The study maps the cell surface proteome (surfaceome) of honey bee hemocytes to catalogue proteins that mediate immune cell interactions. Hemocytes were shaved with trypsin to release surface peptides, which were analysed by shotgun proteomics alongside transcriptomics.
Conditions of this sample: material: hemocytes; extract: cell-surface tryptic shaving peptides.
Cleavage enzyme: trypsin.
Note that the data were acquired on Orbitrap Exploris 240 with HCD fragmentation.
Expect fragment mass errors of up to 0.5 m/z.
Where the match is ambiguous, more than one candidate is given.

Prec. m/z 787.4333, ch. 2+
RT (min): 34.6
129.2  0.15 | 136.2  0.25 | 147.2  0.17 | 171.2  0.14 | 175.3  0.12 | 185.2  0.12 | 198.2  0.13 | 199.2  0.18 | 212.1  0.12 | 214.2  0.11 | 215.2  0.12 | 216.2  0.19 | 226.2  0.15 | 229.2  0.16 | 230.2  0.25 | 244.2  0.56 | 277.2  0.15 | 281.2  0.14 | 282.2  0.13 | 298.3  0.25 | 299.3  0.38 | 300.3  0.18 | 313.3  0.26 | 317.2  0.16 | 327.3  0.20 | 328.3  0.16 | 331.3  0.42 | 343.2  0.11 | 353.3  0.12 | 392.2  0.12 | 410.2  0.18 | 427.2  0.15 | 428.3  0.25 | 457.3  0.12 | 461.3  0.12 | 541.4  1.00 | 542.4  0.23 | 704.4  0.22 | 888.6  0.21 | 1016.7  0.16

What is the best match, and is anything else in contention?
QSTQLQALYPLSPK - very high, 99%

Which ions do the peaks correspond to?
  541.4 y_5
  244.2 y_2
  331.3 y_3
  299.3 b_3-18
  313.3 y_3-18
  136.2 imm Y
  428.3 b_4-17
  542.4 y_5+i
  704.4 y_6
  888.6 y_8
  216.2 b_2
  199.2 b_2-17
  147.2 y_1
  1016.7 y_9
  317.2 b_3
  129.2 y_1-18
  226.2 y_2-18
  427.2 b_4-18
  198.2 b_2-18

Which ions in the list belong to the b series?
b2 and b3.

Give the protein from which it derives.
Uncharacterized protein LOC551541 (551541, A0A7M7TFZ7), residues 15 to 28.